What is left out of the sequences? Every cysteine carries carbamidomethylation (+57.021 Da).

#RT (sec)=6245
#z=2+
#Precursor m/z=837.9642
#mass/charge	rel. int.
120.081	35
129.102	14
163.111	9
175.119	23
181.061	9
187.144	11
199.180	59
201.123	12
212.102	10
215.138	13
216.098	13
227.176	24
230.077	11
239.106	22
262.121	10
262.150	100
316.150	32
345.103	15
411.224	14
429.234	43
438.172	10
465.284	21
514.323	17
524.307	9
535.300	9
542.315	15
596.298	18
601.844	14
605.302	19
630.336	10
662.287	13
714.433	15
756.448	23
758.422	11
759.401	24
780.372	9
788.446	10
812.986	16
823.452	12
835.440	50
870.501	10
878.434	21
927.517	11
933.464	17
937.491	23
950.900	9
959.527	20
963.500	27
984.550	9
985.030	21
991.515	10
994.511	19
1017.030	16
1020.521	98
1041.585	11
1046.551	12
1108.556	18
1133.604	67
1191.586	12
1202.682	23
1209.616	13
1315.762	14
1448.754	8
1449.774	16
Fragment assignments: 175.119: y1, 535.300: y4, 835.440: y8, 963.500: y9, 1020.521: y10, 1133.604: y11, 1448.754: y14, 227.176: b2, 429.234: b4, 542.315: b5, 411.224: b4-H2O, 524.307: b5-H2O, 823.452: b8-NH3, 199.180: a2, 514.323: a5, 316.150: internal LSD, 120.081: imm(F)
Peptide: LLSDILGQGATANVFR (confidence 99%)
Modified residues: none
Molecular formula: C74H123N21O23
Theoretical neutral mass: 1673.9101 Da
Mass error: +2.3 ppm
Matched intensity: 42%
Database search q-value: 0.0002
Protein match: Serine/threonine-protein kinase TBK1 (TBK1, Q9UHD2)
Residues: 10-25
Species: Homo sapiens
Residues whose order the peaks leave open: S3-D4, G9-A12, N13-F15

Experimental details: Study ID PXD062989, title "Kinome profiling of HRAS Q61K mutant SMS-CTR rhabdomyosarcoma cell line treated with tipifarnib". Taxonomy: Homo sapiens. Cleaved with trypsin. Fragmentation: HCD; instrument: Q Exactive HF.